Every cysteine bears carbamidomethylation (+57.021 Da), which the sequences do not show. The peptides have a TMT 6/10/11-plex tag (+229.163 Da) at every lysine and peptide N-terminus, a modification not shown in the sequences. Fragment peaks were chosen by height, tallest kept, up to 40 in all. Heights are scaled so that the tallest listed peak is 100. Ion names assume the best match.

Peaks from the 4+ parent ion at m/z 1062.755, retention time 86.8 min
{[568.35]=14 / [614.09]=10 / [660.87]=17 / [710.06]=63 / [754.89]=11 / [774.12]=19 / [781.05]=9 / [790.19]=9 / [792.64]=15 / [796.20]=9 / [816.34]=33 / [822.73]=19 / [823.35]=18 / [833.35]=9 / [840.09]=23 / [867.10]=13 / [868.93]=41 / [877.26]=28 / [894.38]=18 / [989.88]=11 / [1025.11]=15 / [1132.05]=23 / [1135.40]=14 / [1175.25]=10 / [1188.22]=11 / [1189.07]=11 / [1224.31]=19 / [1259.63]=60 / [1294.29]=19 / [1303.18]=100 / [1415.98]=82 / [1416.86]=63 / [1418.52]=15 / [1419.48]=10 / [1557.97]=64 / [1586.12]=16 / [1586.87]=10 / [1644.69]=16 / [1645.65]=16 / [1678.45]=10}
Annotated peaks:
  894.38 y8
  1135.40 y11
  568.35 y11++
  1418.52 y13
  710.06 y13++
  1644.69 y15
  614.09 b9++
  790.19 b13++
  833.35 b14++
  989.88 b17++
  1132.05 b20++
  1188.22 b21++
  1259.63 b23++
  1415.98 b26++
  1586.12 b29++
  796.20 y8-H3PO4
  660.87 y13-H3PO4++
  774.12 y15-H3PO4++ or y14++
  877.26 b15++ or y8-NH3
  1419.48 y13 M+1
  1645.65 y15 M+1
Proposed peptide: QSHFPETLGPPSASSPESPVLAASPEPWGPSPAAS(+79.97)PESR - possible; QSHFPETLGPPSASSPESPVLAASPEPWGPSPAASPES(+79.97)R - possible
The fragments leave the site open.
Protein: Chromosome alignment-maintaining phosphoprotein 1 (CHAMP1, Q96JM3) | Protein's organism: Homo sapiens | Measured neutral mass: 4246.991 Da

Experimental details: Sample source (organism): Homo sapiens. Sample details: strain: HEK293T; material: cells; extract: phosphopeptide enrichment (Fe-NTA); fraction: 6. Enzymatic digestion was performed using trypsin. Instrument: Orbitrap Fusion Lumos; fragmentation: CID. MS2 resolution: low (0.5 m/z tolerance).